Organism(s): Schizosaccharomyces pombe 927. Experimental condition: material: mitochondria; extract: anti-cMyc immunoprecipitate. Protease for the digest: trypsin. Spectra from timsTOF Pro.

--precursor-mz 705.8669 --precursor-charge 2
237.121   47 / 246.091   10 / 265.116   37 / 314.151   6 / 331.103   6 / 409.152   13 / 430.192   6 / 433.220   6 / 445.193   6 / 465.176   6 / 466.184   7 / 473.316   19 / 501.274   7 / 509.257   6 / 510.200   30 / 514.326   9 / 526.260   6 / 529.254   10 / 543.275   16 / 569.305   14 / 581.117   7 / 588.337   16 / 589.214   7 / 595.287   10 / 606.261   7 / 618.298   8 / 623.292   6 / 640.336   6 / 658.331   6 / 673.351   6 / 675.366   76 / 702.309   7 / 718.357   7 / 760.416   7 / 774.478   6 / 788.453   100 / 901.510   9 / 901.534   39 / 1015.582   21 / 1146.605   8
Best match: TYMNILSDINVK, 99%
Mods: none
Precursor error: -2.3 ppm
Intensity explained: 73%
Backbone bonds with an ion: 7 of 11
Protein match: ADP-ribosylation factor guanine nucleotide-exchange factor sec71 (sec71, Q9UT02)
Protein positions: 420-431
Protein's organism: Schizosaccharomyces pombe
Measured neutral mass: 1409.719 Da
Order not fixed by the main ion series: T1-Y2, I9-K12
Interpreted peaks: 237.121 is a2, 246.091 is internal-MN, 265.116 is b2, 409.152 is internal-YMN, 430.192 is internal-SDIN, 473.316 is y4, 510.200 is b4, 588.337 is y5, 595.287 is a5, 606.261 is b5-NH3, 623.292 is b5, 658.331 is y6-NH3, 675.366 is y6, 718.357 is b6-H2O, 788.453 is y7, 901.534 is y8, 1015.582 is y9, 1146.605 is y10